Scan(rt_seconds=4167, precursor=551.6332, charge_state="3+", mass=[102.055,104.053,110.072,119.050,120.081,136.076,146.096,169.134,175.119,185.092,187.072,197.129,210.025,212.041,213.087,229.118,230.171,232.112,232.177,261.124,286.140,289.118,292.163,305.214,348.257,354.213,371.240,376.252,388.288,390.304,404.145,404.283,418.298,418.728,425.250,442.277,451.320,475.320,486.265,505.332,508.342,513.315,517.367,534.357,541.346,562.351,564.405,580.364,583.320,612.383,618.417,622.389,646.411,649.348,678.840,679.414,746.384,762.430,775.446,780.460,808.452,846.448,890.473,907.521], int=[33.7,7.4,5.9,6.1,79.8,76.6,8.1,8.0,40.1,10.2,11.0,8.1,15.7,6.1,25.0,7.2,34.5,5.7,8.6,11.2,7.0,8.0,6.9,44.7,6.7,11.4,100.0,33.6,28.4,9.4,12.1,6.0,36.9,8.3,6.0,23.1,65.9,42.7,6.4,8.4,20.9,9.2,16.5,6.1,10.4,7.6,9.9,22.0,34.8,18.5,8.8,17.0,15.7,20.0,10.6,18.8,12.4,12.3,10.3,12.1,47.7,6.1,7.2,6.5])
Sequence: [TMTpro]-AVFGEVYPDPVR
Confidence in the match: probable
Chemical formula: C71[13C]7H118N16[15N]2O21; Monoisotopic mass: 1651.8894 Da; Precursor mass error: -7.1 ppm; Bonds covered: 10 of 11; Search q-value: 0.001; Stretches of unproven order: P10-V11
Labelled peaks: E immonium (102.055), F immonium (120.081), Y immonium (136.076), int. PV-CO (169.134), y1 (175.119), int. PD-CO (185.092), int. GE (187.072), int. PV (197.129), int. PD (213.087), int. EV (229.118), int. YP (261.124), int. GEV (286.140), y5++ (292.163), cleaved tag (305.214), a1 (348.257), y3-NH3 (354.213), y3 (371.240), b1 (376.252), b2 (475.320), y4 (486.265), y5 (583.320), b3 (622.389), b4 (679.414), y6 (746.384), a5 (780.460), b5 (808.452), b6 (907.521)

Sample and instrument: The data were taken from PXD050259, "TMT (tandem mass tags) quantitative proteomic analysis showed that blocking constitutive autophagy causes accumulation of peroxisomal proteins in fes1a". Sample organism: Arabidopsis thaliana. Experimental condition: material: seedlings; medium: MS solid medium. The protein sample was treated with trypsin for digestion. Spectra from Q Exactive HF, fragmentation method HCD.